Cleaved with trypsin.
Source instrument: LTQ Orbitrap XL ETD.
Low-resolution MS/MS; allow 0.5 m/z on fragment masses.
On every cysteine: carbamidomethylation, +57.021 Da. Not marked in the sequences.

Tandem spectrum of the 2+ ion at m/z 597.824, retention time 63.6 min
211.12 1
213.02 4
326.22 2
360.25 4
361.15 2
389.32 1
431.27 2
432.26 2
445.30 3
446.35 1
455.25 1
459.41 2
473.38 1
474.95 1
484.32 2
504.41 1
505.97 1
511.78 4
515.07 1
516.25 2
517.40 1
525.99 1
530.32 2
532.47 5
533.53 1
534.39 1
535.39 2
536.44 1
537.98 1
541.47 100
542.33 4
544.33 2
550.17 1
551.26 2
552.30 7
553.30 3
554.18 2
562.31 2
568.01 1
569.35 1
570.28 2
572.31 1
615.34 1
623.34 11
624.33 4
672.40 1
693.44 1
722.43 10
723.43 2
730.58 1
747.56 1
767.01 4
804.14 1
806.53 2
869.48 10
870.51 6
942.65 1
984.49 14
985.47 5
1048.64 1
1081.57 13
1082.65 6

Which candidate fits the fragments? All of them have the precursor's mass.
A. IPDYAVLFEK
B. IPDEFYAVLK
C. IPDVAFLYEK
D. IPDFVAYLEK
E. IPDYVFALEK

Candidate D, IPDFVAYLEK. Totals of matched b and y ions: 8 for A, 8 for B, 8 for C, 14 for D and 9 for E.

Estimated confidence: almost certain
Annotation:
- 552.30: y(4)
- 623.34: y(5)
- 722.43: y(6)
- 869.48: y(7)
- 984.49: y(8)
- 1081.57: y(9)
- 541.47: y(9)^2
- 326.22: b(3)
- 535.39: y(4)-NH3
- 532.47: y(9)-H2O^2
- 445.30: a(4)
- 553.30: y(4)+i
- 624.33: y(5)+i
- 723.43: y(6)+i
- 870.51: y(7)+i
- 985.47: y(8)+i
- 1082.65: y(9)+i